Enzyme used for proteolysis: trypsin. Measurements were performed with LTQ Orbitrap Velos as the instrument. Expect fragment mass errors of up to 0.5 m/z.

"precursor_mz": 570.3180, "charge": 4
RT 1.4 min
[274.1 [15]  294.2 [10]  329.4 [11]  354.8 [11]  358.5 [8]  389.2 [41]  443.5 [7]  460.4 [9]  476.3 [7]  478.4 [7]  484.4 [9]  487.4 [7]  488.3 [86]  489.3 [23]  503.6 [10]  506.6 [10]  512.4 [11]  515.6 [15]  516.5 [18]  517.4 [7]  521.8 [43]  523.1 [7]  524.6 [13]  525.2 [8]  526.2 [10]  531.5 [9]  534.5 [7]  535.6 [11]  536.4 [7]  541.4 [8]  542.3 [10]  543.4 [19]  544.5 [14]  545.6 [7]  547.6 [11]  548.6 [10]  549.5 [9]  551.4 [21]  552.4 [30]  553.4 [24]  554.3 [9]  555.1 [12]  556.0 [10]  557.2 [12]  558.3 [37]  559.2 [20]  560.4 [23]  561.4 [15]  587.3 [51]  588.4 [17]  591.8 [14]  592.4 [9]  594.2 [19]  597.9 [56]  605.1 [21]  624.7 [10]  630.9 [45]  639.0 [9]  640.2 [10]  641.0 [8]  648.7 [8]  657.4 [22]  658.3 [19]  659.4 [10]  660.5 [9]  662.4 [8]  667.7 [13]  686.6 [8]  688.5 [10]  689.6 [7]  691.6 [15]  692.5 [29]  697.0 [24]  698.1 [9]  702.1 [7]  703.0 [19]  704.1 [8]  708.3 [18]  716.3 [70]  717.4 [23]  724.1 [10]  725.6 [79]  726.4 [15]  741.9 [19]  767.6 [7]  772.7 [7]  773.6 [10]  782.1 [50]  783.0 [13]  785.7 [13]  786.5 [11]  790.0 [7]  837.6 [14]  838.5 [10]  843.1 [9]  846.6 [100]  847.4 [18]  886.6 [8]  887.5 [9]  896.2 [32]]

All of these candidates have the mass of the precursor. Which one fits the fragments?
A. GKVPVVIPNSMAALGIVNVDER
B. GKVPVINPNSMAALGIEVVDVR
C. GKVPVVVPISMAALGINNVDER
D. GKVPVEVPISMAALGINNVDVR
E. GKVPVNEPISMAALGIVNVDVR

Which one? B, GKVPVINPNSMAALGIEVVDVR.

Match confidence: 99%
Fragment annotation:
ion	m/z
y2	274.1
y3	389.2
y4	488.3
y5	587.3
y6	716.3
y8	886.6
y16++	843.1
b12++	605.1
b14++	697.0
b15++	725.6
b16++	782.1
b17++	846.6
b18++	896.2
y4 isotope	489.3
y5 isotope	588.4
y6 isotope	717.4